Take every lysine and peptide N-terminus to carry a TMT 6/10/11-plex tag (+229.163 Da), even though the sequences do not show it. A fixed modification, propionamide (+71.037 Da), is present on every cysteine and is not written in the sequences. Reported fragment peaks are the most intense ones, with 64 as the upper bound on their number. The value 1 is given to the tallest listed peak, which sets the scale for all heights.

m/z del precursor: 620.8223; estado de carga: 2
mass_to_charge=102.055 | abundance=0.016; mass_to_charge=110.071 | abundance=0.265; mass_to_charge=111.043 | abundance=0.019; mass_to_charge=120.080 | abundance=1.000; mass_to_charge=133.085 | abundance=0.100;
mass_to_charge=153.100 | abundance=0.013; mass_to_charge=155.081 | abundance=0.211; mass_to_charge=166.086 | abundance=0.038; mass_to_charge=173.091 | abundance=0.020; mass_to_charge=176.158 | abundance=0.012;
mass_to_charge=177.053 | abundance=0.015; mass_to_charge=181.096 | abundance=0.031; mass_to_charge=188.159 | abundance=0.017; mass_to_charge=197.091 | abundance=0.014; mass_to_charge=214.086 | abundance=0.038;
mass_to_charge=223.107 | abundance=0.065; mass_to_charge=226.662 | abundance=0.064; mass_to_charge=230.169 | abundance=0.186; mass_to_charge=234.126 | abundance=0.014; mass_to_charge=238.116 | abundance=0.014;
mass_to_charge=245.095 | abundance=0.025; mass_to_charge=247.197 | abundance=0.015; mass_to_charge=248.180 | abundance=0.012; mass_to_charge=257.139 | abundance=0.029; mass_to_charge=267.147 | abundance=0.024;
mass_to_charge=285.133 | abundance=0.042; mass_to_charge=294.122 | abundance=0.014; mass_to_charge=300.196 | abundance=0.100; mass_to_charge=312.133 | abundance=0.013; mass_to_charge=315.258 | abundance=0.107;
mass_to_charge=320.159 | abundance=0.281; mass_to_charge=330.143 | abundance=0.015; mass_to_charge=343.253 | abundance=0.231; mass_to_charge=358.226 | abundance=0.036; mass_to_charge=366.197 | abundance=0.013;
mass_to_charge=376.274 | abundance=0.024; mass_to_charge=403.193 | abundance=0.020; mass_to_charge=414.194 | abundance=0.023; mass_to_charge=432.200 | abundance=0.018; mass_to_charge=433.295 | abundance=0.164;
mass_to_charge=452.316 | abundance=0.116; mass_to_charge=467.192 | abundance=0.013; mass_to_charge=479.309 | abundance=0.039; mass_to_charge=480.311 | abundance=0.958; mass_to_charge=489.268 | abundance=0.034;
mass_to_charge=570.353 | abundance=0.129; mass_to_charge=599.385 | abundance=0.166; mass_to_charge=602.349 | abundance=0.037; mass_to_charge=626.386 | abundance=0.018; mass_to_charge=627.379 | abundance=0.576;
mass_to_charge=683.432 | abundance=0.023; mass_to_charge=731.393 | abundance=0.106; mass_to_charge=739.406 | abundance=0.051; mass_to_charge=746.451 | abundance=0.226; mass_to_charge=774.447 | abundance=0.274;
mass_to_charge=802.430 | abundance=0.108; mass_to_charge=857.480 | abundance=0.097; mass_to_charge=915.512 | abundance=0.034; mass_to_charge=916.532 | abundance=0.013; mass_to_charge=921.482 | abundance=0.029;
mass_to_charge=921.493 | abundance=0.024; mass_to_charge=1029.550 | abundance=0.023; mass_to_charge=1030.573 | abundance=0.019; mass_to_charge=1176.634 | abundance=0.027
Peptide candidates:
- LHFFM(ox)PGF | 99%
Modifications: oxidation on M5
Molecular formula: C59[13C]4H86N11[15N]O12S
Theoretical neutral mass: 1239.6313 Da
Matched intensity: 77%
Bond coverage: 7 of 7
Precursor neutral mass: 1239.630 Da
Peptide ends: one end was not made by the enzyme
Peak annotations: 120.080 -> immonium F, 480.311 -> b2, 627.379 -> b3, 320.159 -> y3, 774.447 -> b4, 110.071 -> immonium H, 343.253 -> b1, 746.451 -> a4, 155.081 -> PG internal, 230.169 -> cleaved tag, 599.385 -> a3, 452.316 -> a2, 315.258 -> a1, 857.480 -> b5-CH4SO, 223.107 -> y2, 285.133 -> HF internal, 166.086 -> y1, 257.139 -> HF-CO internal, 921.482 -> b5, 245.095 -> M(ox)P internal, 403.193 -> y4-CH4SO, 432.200 -> HFF internal, 467.192 -> y4

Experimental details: The sample comes from Mus musculus. Sample details: material: brain myelin; mixed conditions: wild type and FA2H knockout at 6, 13 and 17 months. Protein cleavage by trypsin. Instrument of acquisition: LTQ Orbitrap Velos. The software merged each recognised isotope cluster into one peak at charge 1.